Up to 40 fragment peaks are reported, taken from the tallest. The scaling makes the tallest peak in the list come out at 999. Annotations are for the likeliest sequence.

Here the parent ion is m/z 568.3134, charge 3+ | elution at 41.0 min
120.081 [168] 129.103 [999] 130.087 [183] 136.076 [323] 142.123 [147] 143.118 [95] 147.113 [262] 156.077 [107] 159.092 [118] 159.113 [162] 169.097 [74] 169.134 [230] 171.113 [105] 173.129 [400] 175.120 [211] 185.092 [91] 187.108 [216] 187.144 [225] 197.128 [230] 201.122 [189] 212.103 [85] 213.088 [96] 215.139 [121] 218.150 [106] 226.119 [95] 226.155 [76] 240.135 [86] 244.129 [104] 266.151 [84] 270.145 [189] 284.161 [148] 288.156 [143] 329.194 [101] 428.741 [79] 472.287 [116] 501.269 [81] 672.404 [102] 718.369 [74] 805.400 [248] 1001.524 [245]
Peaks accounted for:
| m/z | ion |
|---|---|
| 147.11 | y1 +K |
| 218.15 | y2 +A |
| 718.37 | y7 |
| 805.40 | y8 +S |
| 1001.52 | y10 +PV |
| 501.27 | y10(2+) |
| 215.14 | b2 +IT |
| 129.10 | y1-H2O |
| 130.09 | y1-NH3 |
| 201.12 | y2-NH3 |
| 197.13 | b2-H2O |
| 284.16 | b3-H2O |
| 187.14 | a2 |
| 226.12 | int VSG-H2O |
| 244.13 | int VSG |
| 270.15 | int SIS-H2O |
| 288.16 | int SIS |
Peptide candidates:
1. ITSISVTPVSGEKDAAK (good)
Mods: none
Chemical formula: C73H127N19O27
Mass error: +2.0 ppm
Share of listed intensity explained: 53%
Bond coverage: 6 of 16
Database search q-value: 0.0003
Protein match: Actin cytoskeleton protein (VIP1), putative (AFUA_2G10030, Q4X1G7)
Neutral mass: 1701.918 Da

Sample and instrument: Sample details: material: conidial surface peptides (trypsin shaving); medium: potato dextrose agar. The digest was prepared with trypsin. Acquisition instrument: Q Exactive HF.